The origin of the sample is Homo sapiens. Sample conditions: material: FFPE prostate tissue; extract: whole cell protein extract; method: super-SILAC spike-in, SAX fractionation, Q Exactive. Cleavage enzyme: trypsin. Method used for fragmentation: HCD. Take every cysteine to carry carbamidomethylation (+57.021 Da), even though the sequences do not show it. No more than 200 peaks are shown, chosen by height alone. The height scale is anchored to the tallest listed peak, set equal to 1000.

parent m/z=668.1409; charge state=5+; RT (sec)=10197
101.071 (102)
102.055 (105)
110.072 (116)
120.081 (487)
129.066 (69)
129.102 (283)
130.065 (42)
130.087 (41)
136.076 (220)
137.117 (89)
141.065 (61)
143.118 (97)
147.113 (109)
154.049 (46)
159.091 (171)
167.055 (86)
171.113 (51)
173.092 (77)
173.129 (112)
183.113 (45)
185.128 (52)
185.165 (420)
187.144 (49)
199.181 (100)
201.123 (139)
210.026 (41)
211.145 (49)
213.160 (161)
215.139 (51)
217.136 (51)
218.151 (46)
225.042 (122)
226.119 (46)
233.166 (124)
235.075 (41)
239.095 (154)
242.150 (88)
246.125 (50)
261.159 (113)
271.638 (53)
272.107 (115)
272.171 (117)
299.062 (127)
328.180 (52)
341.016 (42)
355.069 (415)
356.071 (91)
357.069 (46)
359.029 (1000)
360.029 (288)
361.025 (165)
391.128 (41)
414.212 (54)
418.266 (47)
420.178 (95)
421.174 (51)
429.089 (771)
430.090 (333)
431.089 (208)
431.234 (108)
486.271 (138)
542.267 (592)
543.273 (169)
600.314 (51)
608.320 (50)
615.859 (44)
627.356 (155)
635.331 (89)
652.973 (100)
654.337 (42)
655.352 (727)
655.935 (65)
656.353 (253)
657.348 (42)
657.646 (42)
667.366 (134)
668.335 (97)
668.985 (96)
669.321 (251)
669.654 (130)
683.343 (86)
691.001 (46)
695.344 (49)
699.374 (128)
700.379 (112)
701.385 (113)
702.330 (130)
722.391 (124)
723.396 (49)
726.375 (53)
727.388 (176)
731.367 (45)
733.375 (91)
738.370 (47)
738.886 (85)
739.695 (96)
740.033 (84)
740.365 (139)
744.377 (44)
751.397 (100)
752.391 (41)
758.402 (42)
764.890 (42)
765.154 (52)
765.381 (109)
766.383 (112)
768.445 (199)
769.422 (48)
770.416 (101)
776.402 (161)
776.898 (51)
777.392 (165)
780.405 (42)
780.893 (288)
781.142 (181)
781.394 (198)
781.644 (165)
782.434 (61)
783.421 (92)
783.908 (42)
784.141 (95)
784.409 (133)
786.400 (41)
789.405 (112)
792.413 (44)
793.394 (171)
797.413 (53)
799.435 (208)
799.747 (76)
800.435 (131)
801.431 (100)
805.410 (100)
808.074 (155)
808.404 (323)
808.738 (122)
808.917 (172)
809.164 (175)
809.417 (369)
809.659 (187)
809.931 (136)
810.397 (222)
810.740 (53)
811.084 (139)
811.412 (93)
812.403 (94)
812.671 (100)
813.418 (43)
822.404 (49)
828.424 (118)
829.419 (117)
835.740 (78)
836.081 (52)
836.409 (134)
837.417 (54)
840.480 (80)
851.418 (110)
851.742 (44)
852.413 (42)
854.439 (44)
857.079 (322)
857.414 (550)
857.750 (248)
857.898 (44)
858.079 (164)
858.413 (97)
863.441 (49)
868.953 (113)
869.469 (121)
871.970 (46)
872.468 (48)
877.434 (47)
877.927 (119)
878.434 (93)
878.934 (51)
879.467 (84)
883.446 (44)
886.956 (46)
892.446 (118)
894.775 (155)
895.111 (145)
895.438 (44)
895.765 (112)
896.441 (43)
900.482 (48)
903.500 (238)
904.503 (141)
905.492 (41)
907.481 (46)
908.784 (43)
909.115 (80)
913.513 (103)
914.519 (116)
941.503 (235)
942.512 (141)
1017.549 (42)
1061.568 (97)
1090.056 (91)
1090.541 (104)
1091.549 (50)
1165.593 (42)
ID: RGEAQLLM[Oxidation]NEFESAKGDFEKVLEVNPQNK
How sure: 90%
Error: +6.7 ppm
Share of listed intensity explained: 29%
Bonds covered: 15 of 28
From protein: Peptidyl-prolyl cis-trans isomerase FKBP5 (FKBP5, Q13451)
Fragment assignments: {"101.071": "immonium Q", "102.055": "immonium E", "120.081": "immonium F", "129.102": "y1-H2O", "130.087": "y1-NH3", "147.113": "y1", "261.159": "y2", "271.638": "b5 2+", "328.180": "b6 2+", "391.128": "internal M[Oxidation]NE", "414.212": "b4", "486.271": "y4", "542.267": "b5", "543.273": "b5 isotope", "600.314": "y5", "627.356": "a6", "655.352": "b6", "656.353": "b6 isotope", "699.374": "y6", "700.379": "y6 isotope", "768.445": "b7", "780.405": "y13 2+", "808.074": "y21 3+", "808.404": "y21 3+ isotope", "808.738": "y21 3+ 2nd isotope", "808.917": "y14 2+", "810.397": "y7-H2O", "828.424": "y7", "857.079": "y22 3+", "857.414": "y22 3+ isotope", "857.750": "y22 3+ 2nd isotope", "858.079": "y22 3+ 3rd isotope", "894.775": "y23 3+", "895.111": "y23 3+ isotope", "895.438": "y23 3+ 2nd isotope", "895.765": "y23 3+ 3rd isotope", "941.503": "y8", "942.512": "y8 isotope", "1090.056": "y19 2+"}